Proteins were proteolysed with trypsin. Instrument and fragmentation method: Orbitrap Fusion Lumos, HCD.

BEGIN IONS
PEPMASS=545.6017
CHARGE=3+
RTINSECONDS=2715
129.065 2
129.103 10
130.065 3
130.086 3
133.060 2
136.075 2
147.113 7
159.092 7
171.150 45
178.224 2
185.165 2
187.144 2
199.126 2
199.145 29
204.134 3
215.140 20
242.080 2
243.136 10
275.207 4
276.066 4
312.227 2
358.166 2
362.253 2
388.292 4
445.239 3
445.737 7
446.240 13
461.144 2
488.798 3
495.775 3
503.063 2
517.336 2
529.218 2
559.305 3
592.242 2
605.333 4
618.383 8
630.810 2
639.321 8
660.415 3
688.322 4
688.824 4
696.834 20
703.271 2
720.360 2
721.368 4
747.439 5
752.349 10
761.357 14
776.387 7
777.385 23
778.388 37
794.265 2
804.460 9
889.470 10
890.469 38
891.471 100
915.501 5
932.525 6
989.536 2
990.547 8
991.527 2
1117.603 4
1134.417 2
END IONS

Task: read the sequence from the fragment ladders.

Precursor: m/z 545.6017; charge: 3+; neutral mass: 1633.783 Da.

y series, read from the C-terminus, starting from water plus a proton (19.018):
y1 147.113: +128.095 = K
y2 275.207: +128.094 = K
y3 388.292: +113.085 = L/I
y4 517.336: +129.044 = E
y5 618.383: +101.047 = T
y6 804.460: +186.077 = W
y7 932.525: +128.065 = Q
y9 1117.603: +185.078 = a gap that fits A + N, or G + Q (order open)
From the last y ion to the intact peptide (MH+): 517.19 = a gap, not read here

From the N-terminus, the b series, with one proton (1.007) as its origin:
b2 243.136: +242.129 = a gap that fits E + L/I, or K + N (order open)
b3 358.166: +115.030 = D
b(n) 703.271: +345.105 = a gap, not read here

The complement of y 1117.603 lies 160.03 from b 358.166: C(+57.02)

Reading, N- to C-terminus: <242.129>DC(cam)<185.078>QWTELKK (unresolved stretches are given as masses). Each L may be isoleucine.

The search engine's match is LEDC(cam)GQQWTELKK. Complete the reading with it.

242.129 Da is LE, whose residues add up to 242.127.
185.078 Da is GQ, whose residues add up to 185.080.
Peptide mass: 1633.777 Da (calculated).

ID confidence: confident, 99%
Fragment ions: 147.113 is y(1) +K | 275.207 is y(2) +K | 388.292 is y(3) +L | 517.336 is y(4) +E | 618.383 is y(5) +T | 804.460 is y(6) +W | 932.525 is y(7) +Q | 1117.603 is y(9) +GQ | 559.305 is y(9)^2 | 639.321 is y(10)^2 +C(cam) | 696.834 is y(11)^2 +D | 761.357 is y(12)^2 +E | 243.136 is b(2) +LE | 358.166 is b(3) +D | 703.271 is b(6) +C(cam)GQ | 129.103 is y(1)-18 | 130.086 is y(1)-17 | 915.501 is y(7)-17 | 630.810 is y(10)-17^2 | 688.322 is y(11)-17^2 | 752.349 is y(12)-18^2 | 215.140 is a(2) | 461.144 is DC(cam)GQ internal | 159.092 is imm. W | 688.824 is y(11)-17^2 13C